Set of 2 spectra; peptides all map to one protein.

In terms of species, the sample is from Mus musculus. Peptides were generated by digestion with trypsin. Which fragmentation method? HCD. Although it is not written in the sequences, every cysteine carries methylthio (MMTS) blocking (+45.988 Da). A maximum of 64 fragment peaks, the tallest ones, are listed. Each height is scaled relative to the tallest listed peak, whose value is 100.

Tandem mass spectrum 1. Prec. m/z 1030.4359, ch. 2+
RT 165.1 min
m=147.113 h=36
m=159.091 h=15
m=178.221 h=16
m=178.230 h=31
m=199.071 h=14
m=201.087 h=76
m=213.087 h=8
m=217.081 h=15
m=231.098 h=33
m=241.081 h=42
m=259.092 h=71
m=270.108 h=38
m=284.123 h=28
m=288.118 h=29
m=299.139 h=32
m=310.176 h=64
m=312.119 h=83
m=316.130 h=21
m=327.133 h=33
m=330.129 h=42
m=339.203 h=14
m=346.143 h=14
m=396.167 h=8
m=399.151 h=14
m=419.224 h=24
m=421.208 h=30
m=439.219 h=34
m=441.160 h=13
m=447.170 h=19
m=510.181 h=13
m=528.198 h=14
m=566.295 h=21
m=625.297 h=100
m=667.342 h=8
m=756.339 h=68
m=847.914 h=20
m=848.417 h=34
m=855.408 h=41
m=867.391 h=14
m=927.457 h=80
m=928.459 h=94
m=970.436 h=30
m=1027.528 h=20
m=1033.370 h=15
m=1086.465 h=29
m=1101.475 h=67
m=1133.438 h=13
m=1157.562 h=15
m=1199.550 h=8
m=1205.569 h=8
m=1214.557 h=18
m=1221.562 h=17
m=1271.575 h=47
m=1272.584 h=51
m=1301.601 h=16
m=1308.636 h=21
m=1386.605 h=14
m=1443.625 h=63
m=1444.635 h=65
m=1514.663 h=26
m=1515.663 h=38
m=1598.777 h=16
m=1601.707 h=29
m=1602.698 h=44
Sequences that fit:
1. EEAESAGDGLMDVMWEYK | very strong, 99%
Annotation: y4+ 625.297 | b3-H2O+ 312.119 | int EA 201.087 | b2+ 259.092 | y5+ 756.339 | y8+ 1101.475 | y12+ iso1 1444.635 | y2+ 310.176 | y12+ 1443.625 | y10+ iso1 1272.584 | y10+ 1271.575 | y14+ iso1 1602.698 | b2-H2O+ 241.081 | b3+ 330.129 | y6+ 855.408 | int AES-H2O 270.108 | y13+ iso1 1515.663 | y1+ 147.113 | y3+ 439.219 | a2+ 231.098 | y3-H2O+ 421.208 | y7+ 970.436 | y14+ 1601.707 | int AES 288.118 | y13+ 1514.663 | int WE 316.130 | int MWE 447.170 | y9+ 1214.557 | int ES 217.081 | Imm-W 159.091 | y11+ 1386.605 | int ES-H2O 199.071 | int MDV 346.143 | b5-H2O+ 528.198 | b4-H2O+ 441.160

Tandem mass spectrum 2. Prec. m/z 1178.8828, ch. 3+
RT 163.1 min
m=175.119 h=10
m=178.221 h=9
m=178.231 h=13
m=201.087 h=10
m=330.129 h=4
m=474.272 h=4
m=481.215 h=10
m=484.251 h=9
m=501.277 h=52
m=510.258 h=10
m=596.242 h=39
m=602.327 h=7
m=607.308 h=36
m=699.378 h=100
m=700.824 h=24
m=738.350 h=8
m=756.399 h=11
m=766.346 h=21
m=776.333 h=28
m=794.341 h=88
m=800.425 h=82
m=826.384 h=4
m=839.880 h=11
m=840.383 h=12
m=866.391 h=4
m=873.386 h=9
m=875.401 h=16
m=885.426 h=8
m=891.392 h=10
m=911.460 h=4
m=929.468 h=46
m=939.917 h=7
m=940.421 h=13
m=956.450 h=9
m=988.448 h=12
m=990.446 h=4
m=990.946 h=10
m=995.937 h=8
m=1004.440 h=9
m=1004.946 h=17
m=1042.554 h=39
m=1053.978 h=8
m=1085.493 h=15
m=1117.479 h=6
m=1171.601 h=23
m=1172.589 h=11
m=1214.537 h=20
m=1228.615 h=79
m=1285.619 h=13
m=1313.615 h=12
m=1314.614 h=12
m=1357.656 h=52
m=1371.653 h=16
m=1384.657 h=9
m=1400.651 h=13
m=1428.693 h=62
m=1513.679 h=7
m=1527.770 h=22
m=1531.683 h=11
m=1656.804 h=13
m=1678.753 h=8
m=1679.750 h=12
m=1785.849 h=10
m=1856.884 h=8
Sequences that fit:
1. AQGSHDPTPPPSLDMFAEEVAEGELETPTPTQR | very strong, 99%
Annotation: y6+ 699.378 | b8+ 794.341 | y7+ 800.425 | y11+ 1228.615 | y13+ 1428.693 | y4+ 501.277 | y12+ 1357.656 | y8+ 929.468 | b6+ 596.242 | y9+ 1042.554 | int PPPSLD 607.308 | b8-H2O+ 776.333 | b14++ 700.824 | y10+ 1171.601 | y14+ 1527.770 | b15++ 766.346 | b19++ iso1 1004.946 | b17++ 875.401 | b11+ 1085.493 | b14+ 1400.651 | y15+ 1656.804 | b18++ iso1 940.421 | b13+ 1285.619 | b16++ iso1 840.383 | b16+ iso1 1679.750 | b10+ 988.448 | y24-H2O++ 1313.615 | b15+ 1531.683 | b16++ 839.880 | b9+ 891.392 | y1+ 175.119 | y16+ 1785.849 | int AE 201.087 | int PPSLD 510.258 | b5+ 481.215 | b19++ 1004.440 | b9-H2O+ 873.386 | y4-NH3+ 484.251 | b20++ 1053.978 | b16+ 1678.753 | y17+ 1856.884 | b15-H2O+ 1513.679 | y5+ 602.327 | b18++ 939.917 | y8-H2O+ 911.460 | b17-H2O++ 866.391 | int AEE 330.129

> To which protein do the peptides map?
CD2 antigen cytoplasmic tail-binding protein 2 (Cd2bp2, Q9CWK3).

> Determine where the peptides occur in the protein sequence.
AQGSHDPTPPPSLDMFAEEVAEGELETPTPTQR (237-269), EEAESAGDGLMDVMWEYK (270-287).

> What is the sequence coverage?
Coverage = 51/342 residues = 15%.